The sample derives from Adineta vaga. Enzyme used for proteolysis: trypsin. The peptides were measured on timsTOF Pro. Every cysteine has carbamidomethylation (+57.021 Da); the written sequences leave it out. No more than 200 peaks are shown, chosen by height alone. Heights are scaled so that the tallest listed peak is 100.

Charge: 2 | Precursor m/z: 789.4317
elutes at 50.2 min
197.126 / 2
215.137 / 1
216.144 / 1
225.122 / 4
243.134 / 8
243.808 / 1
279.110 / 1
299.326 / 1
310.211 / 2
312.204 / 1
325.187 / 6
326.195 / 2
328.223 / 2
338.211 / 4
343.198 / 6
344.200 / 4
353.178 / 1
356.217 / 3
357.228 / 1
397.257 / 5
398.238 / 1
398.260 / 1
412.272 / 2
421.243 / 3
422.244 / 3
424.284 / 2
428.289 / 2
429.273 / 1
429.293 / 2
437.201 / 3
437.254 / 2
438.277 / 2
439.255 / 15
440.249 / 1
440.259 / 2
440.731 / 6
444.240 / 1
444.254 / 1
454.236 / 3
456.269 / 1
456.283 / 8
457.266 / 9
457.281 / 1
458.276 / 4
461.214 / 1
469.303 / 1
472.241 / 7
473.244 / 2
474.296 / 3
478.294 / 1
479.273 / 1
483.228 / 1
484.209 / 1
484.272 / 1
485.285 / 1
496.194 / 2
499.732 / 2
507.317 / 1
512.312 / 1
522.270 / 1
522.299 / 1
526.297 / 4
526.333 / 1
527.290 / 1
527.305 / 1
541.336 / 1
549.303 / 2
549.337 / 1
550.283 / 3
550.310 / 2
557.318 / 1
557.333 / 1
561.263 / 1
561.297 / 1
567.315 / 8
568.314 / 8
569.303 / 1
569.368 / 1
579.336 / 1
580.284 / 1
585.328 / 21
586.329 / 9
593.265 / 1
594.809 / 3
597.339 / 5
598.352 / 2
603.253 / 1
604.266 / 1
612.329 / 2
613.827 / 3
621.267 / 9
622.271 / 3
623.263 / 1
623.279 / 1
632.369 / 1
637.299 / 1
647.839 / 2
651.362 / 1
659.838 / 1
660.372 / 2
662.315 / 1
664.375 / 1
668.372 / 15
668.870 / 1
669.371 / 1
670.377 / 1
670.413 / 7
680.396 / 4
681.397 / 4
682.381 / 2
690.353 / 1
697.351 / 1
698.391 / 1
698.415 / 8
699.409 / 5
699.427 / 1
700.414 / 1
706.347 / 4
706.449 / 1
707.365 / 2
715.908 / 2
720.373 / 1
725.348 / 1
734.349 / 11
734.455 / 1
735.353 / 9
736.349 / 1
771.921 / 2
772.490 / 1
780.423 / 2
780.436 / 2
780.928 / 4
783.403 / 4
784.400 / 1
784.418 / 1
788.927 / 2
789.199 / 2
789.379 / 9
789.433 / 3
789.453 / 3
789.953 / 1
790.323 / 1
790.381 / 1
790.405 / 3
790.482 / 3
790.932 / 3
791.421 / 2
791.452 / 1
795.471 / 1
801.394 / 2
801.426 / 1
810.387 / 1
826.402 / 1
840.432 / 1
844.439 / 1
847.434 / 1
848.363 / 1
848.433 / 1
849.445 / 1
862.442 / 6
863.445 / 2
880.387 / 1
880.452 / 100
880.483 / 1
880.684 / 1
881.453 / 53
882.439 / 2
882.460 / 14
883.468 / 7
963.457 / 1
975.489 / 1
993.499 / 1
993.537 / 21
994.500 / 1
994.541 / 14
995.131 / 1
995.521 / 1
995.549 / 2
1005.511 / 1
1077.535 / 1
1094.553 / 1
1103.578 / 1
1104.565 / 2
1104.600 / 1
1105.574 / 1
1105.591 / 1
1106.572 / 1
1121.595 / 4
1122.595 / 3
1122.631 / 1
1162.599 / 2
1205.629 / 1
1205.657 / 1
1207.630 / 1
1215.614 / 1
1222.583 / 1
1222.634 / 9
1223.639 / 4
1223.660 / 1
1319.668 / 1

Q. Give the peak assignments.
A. 215.137 a2, 225.122 b2-18, 243.134 b2, 325.187 int. ITQ-18, 328.223 a3, 338.211 b3-18, 343.198 int. ITQ, 356.217 b3, 397.257 y3, 398.260 y3 isotope, 429.273 a4, 439.255 b4-18, 440.249 int. TQIP, 440.259 b4-18 isotope, 440.731 y8^2+, 456.283 int. IITQ, 457.266 b4, 526.297 y4, 527.305 y4 isotope, 557.333 a5, 561.297 y10^2+, 567.315 b5-18, 579.336 y5-18, 585.328 b5, 586.329 b5 isotope, 597.339 y5, 621.267 int. PDAAEH, 622.271 int. PDAAEH isotope, 623.279 int. PDAAEH 2nd isotope, 659.838 b12^2+, 668.372 y6, 669.371 y6 isotope, 670.377 y6 2nd isotope, 670.413 a6, 680.396 b6-18, 681.397 b6-18 isotope, 698.415 b6, 707.365 b13-18^2+, 715.908 y13-18^2+, 780.423 precursor-18^2+, 780.928 precursor-17^2+, 783.403 y7, 784.400 y7 isotope, 789.433 precursor^2+, 795.471 b7, 862.442 y8-18, 863.445 y8-18 isotope, 880.452 y8, 881.453 y8 isotope, 882.460 y8 2nd isotope, 883.468 y8 3rd isotope, 993.537 y9, 994.541 y9 isotope, 995.549 y9 2nd isotope, 1103.578 y10-18, 1104.565 y10-17, 1105.574 y10-17 isotope, 1106.572 y10-17 2nd isotope, 1121.595 y10, 1122.595 y10 isotope, 1205.629 y11-17, 1222.634 y11, 1223.639 y11 isotope

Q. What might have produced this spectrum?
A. EIITQIPDAAEHIK - 99%

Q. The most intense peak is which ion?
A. The signal at m/z 880.452 is annotated y8: the last 8 residues (PDAAEHIK), charge 1+.

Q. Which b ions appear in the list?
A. b2, b3, b4, b5, b6, b7 and b12.

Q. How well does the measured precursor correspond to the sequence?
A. Against the calculated m/z of 789.4303, the error is +1.8 ppm.

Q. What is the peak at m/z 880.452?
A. The signal at m/z 880.452 is annotated y8: the last 8 residues (PDAAEHIK), charge 1+.